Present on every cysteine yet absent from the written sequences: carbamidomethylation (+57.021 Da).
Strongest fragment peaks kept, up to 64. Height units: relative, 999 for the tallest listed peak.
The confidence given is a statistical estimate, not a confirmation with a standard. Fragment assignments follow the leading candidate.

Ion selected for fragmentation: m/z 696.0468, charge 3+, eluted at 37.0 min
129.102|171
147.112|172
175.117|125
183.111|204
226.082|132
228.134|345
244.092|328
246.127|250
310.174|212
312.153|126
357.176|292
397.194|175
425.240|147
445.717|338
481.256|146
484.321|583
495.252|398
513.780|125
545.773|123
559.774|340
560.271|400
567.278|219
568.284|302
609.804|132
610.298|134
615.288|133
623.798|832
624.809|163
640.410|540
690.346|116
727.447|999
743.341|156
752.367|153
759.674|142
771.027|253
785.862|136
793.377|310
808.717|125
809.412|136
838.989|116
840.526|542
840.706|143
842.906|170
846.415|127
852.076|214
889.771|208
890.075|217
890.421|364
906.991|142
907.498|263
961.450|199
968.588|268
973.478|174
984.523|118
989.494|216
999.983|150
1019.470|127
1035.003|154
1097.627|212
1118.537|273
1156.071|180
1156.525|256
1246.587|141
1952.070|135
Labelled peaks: 175.12 [y1 +R], 484.32 [y4 +PIV], 640.41 [y6 +GV], 727.45 [y7 +S], 840.53 [y8 +L], 968.59 [y9 +Q], 1097.63 [y10 +E], 567.28 [b4], 793.38 [b6 +PE], 397.19 [b6 2+], 890.42 [b7 +P], 445.72 [b7 2+], 989.49 [b8 +V], 495.25 [b8 2+], 1118.54 [b9 +E], 559.77 [b9 2+], 1246.59 [b10 +Q], 623.80 [b10 2+], 752.37 [b13 2+ +LSG], 615.29 [b10-NH3 2+], 246.13 [a2], 357.18 [int VEQ], 560.27 [b9 2+ M+1]
Matches:
* CIHRPEPVEQLSGVPIVR, confident
Monoisotopic mass: 2085.1153 Da; Error: +1.6 ppm; Share of listed intensity explained: 53%; Cleavages seen: 11 of 17; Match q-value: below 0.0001; Protein match: HECT domain-containing protein (herc-1, Q9BL11); Species: Caenorhabditis elegans; Order taken from the database: C1-R4, P5-E6, P15-V17

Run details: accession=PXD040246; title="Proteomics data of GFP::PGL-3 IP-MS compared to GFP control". Organism of origin: Caenorhabditis elegans. Sample details: material: embryos; treatment: heat stress (26 °C); extract: GFP-Trap immunoprecipitation. The enzyme used for digestion was trypsin. For these measurements the instrument was Orbitrap Exploris 480 and fragmentation was done by HCD.